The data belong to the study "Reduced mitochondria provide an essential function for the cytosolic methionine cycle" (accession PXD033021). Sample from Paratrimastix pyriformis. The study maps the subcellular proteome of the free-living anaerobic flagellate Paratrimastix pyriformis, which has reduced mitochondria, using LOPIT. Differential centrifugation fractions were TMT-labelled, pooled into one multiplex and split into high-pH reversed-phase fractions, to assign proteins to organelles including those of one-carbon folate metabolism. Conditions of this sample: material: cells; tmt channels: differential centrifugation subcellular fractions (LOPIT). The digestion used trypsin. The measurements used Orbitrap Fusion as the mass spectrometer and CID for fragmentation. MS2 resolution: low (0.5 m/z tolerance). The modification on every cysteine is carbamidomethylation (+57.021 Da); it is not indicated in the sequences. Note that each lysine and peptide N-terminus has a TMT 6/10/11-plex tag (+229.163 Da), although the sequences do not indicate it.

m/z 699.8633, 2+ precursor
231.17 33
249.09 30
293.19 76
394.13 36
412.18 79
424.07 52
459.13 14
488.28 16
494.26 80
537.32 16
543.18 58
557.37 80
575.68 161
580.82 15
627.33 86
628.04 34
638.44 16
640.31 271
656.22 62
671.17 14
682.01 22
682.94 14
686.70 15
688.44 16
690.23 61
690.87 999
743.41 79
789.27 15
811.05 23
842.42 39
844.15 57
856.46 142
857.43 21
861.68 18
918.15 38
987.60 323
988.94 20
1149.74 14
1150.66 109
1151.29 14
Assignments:
| m/z | ion |
|---|---|
| 249.09 | y2 +ET |
| 412.18 | y3 +Y |
| 543.18 | y4 +M |
| 656.22 | y5 +L |
| 842.42 | y6 +W |
| 557.37 | b3 +DLV |
| 743.41 | b4 +W |
| 856.46 | b5 +L |
| 987.60 | b6 +M |
| 1150.66 | b7 +Y |
| 231.17 | y2-H2O |
| 394.13 | y3-H2O |
| 690.87 | precursor-H2O++ |
| 857.43 | b5 isotope |
Sequences that fit:
* DLVWLMYET [99%]
Mods: only the fixed ones
Formula: C63[13C]4H100N11[15N]O18S
Theoretical neutral mass: 1397.7104 Da
Mass error: +1.2 ppm
Bonds covered: 5 of 8
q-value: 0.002
Taxon: Paratrimastix pyriformis
Neutral mass: 1397.712 Da
Order taken from the database: D1-V3, E8-T9